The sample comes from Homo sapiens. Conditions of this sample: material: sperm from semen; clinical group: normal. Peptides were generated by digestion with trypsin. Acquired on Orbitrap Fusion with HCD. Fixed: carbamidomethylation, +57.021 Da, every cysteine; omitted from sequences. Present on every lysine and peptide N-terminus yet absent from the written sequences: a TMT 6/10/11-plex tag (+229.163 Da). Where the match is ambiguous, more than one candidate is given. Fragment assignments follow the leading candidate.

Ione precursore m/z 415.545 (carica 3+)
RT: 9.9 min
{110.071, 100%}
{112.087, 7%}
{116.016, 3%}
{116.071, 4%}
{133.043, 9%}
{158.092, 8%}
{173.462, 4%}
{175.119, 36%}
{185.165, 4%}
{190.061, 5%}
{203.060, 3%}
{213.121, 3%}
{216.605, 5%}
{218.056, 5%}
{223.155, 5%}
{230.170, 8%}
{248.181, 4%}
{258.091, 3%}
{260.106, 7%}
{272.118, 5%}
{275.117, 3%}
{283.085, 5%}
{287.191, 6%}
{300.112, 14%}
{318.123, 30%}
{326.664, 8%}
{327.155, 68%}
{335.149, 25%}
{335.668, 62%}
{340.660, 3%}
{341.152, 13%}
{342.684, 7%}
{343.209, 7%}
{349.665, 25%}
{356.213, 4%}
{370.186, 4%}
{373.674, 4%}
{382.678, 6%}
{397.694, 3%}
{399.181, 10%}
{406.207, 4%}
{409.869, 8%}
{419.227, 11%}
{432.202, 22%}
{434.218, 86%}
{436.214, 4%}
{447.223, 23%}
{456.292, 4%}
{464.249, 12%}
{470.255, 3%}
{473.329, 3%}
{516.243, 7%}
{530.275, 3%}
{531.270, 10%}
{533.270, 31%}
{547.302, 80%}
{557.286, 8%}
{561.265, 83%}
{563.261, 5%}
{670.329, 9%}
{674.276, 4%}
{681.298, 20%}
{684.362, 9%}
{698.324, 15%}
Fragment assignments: y1 +R (175.119), y2 +C (335.149), y3 +V (434.218), y4 +L (547.302), y5 +H (684.362), y5^2 (342.684), b1 +G (287.191), b2 +C (447.223), b3 +N (561.265), b4 +H (698.324), b4^2 (349.665), b5^2 +L (406.207), y1-NH3 (158.092), y2-NH3 (318.123), y4-NH3 (530.275), b4-NH3 (681.298), b4-H2O^2 (340.660), b4-NH3^2 (341.152), b5-NH3^2 (397.694), a2 (419.227), a3 (533.270), a4 (670.329), precursor-NH3^3 (409.869), int VC (260.106), H immonium (110.071), R-NH3 immonium (112.087), C(cam) immonium (133.043), tag ion (230.170)
Peptide: GCNHLVCR
Match confidence: 0.99
Modified residues: only the fixed ones; Matched intensity: 67%; Species: Homo sapiens; Precursor neutral mass: 1243.613 Da